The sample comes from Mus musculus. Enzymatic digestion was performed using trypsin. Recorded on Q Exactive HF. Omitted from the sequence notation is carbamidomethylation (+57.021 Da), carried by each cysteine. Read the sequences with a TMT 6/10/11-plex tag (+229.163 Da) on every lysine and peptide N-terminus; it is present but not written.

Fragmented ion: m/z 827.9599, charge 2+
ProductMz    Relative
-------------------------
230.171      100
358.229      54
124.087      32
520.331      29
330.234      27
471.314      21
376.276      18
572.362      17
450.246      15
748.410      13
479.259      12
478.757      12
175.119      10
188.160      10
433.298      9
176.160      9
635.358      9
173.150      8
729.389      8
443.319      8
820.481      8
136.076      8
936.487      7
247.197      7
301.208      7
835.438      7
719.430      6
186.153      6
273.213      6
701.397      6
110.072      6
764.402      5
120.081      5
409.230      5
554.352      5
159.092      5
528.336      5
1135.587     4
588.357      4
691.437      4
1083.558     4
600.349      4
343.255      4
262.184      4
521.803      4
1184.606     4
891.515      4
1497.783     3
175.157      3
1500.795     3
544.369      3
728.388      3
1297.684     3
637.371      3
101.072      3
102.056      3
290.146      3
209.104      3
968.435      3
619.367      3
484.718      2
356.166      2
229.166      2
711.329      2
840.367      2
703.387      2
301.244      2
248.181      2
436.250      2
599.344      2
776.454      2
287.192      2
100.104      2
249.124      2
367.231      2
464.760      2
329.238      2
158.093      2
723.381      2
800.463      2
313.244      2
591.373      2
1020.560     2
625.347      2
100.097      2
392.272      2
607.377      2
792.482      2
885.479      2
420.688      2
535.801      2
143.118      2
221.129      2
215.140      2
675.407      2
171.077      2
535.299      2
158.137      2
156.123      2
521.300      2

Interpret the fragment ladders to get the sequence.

At charge 2+, a precursor m/z of 827.9599 gives a neutral mass of 1653.905 Da.

In the y series, reading runs from the C-terminus and begins at water plus a proton (19.018):
y1 376.276: +357.258 = K(+229.16)
y2 433.298: +57.022 = G
y3 520.331: +87.033 = S
y4 635.358: +115.027 = D
y5 764.402: +129.044 = E
y6 835.438: +71.036 = A
y7 936.487: +101.049 = T
y8 1083.558: +147.071 = F
y9 1184.606: +101.048 = T
y10 1297.684: +113.078 = L/I
From: last y ion; to: whole peptide (MH+); difference: 357.23 = Q with the terminal +229.16

From a start of one proton (1.007), the b ions read from the N-terminal end:
b1 358.229: +357.222 = Q with the terminal +229.16
b2 471.314: +113.085 = L/I
b3 572.362: +101.048 = T
b4 719.430: +147.068 = F
b5 820.481: +101.051 = T
b6 891.515: +71.034 = A
b7 1020.560: +129.045 = E
b8 1135.587: +115.027 = D
The whole peptide (MH+ - H2O) lies 501.31 above the last b ion, matching residues left unassigned

The matched peptide reads QLTFTAEDSGK and has a calculated mass of 1653.898 Da. These steps cannot tell L from I.

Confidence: 99%
Assigned peaks: 376.28 y1; 433.30 y2; 520.33 y3; 635.36 y4; 764.40 y5; 835.44 y6; 936.49 y7; 1083.56 y8; 1184.61 y9; 1297.68 y10; 358.23 b1; 471.31 b2; 572.36 b3; 719.43 b4; 820.48 b5; 891.52 b6; 1020.56 b7; 1135.59 b8; 554.35 b3-H2O; 330.23 a1; 443.32 a2; 544.37 a3; 691.44 a4; 792.48 a5; 101.07 Imm-Q; 102.06 Imm-E; 120.08 Imm-F; 230.17 tag ion